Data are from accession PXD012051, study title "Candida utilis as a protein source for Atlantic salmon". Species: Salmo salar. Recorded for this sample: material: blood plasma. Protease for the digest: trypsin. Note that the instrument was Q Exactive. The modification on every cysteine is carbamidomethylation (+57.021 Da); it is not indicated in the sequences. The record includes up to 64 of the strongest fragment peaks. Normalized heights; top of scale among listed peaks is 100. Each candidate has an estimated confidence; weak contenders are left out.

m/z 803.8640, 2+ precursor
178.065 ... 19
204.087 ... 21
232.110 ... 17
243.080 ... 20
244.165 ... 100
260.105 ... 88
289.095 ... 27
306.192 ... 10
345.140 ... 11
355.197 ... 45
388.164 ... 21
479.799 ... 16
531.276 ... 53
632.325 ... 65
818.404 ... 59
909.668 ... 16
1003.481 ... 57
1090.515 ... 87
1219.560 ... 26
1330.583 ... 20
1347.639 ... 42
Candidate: VCQESGQWTGTEPK - confident, 99%
Elemental formula: C67H103N19O25S | Error: +2.6 ppm | Share of listed intensity explained: 82% | Bond coverage: 8 of 13 | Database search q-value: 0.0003 | From protein: C3/C5 convertase (LOC106563698, A0A1S3L2E5) | Residues: 199-212 | Organism: Salmo salar
Ions assigned: 244.165: y2 +PK, 531.276: y5 +GTE, 632.325: y6 +T, 818.404: y7 +W, 1003.481: y9 +GQ, 1090.515: y10 +S, 1219.560: y11 +E, 260.105: b2 +VC, 388.164: b3 +Q, 355.197: y3-H2O, 1330.583: y12-NH3, 232.110: a2, 289.095: internal-CQ, 345.140: internal-QES